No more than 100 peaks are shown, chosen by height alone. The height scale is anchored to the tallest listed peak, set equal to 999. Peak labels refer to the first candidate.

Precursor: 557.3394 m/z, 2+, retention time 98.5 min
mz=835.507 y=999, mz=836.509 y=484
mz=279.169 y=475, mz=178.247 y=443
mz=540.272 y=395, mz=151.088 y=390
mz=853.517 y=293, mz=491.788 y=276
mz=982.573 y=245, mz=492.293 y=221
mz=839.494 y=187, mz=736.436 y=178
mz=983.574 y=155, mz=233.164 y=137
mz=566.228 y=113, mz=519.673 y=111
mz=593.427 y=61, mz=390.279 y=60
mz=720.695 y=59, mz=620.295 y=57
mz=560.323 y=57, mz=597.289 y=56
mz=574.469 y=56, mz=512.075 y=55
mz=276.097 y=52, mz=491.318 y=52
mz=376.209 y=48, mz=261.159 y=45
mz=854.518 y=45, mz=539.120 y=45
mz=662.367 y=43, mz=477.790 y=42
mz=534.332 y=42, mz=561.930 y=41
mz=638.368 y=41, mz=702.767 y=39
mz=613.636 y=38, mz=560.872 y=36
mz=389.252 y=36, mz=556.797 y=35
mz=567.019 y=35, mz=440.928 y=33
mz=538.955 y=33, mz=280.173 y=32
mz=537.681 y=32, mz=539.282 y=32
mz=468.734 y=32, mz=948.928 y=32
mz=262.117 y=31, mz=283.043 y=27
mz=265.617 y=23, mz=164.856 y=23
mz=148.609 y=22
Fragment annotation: 279.17 y2 +FI, 491.32 y4 +LV, 853.52 y7 +KSF, 261.16 b2 +FI, 389.25 b3 +K, 736.44 b6 +SFL, 835.51 b7 +V, 982.57 b8 +F, 491.79 b8++, 233.16 a2, 280.17 y2 isotope, 492.29 b8++ isotope, 836.51 b7 isotope, 854.52 y7 isotope, 983.57 b8 isotope
Plausible peptides:
* FIKSFLVFI - 0.99
Calculated monoisotopic mass: 1112.6634 Da
Precursor mass error: +0.8 ppm
Explained intensity: 55%
Cleavages seen: 6 of 8
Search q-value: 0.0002
Neutral mass: 1112.664 Da
Stretches of unproven order: F1-I2, S4-F5

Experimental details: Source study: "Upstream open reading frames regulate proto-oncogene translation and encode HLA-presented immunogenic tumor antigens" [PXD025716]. The sample was prepared from Homo sapiens. Recorded for this sample: material: CD34-enriched hematopoietic progenitor cells from mobilized blood; clinical group: benign (no hematological malignancy); extract: HLA class I peptides (W6/32 immunoaffinity); method: nano-LC-MS/MS, Orbitrap Fusion Lumos, CID, positive. Protease digestion: not performed. Fragmented using CID.